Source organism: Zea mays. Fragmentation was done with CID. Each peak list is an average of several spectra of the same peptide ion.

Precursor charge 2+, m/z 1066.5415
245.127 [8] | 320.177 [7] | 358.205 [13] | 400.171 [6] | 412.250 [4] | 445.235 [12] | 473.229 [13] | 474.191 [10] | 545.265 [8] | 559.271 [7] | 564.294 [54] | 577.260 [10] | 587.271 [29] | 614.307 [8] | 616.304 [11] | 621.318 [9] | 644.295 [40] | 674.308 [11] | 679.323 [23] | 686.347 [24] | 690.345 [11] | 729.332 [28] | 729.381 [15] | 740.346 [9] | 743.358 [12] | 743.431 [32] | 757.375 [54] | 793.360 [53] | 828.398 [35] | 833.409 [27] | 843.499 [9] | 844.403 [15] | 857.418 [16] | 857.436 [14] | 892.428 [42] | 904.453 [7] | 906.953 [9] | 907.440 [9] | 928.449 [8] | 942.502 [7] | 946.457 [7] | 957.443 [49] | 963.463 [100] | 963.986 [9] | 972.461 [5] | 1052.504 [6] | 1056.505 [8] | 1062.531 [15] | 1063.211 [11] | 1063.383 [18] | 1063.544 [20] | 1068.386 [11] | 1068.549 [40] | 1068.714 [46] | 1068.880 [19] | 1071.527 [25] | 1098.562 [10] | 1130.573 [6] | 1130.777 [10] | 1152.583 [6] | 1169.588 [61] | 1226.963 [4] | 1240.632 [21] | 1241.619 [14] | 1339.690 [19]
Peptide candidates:
* VALQSDDVELVAVNDPFIST (confident, 99%)
Mods: none
Molecular formula: C94H150N22O34
Monoisotopic mass: 2131.0685 Da
Bonds covered: 12 of 19
Protein match: Glyceraldehyde-3-phosphate dehydrogenase 3, cytosolic (GAPC3, Q43247)
Position in protein: 21-40
Stretches of unproven order: V1-Q4, S5-D6, P16-F17, I18-T20
Identified fragments: 245.127 -> internal-PF | 320.177 -> y3 | 358.205 -> internal-PFI | 400.171 -> internal-AVND | 412.250 -> b4 | 445.235 -> internal-PFIS | 473.229 -> internal-DPFI | 474.191 -> internal-NDPF | 564.294 -> y5 | 614.307 -> b6 | 679.323 -> y6 | 729.332 -> b7 | 793.360 -> y7 | 828.398 -> b8 | 892.428 -> y8 | 957.443 -> b9 | 963.463 -> y9 | 1052.504 -> b10-H2O | 1062.531 -> y10 | 1063.544 -> y10 isotope | 1169.588 -> b11 | 1240.632 -> b12 | 1241.619 -> b12 isotope | 1339.690 -> b13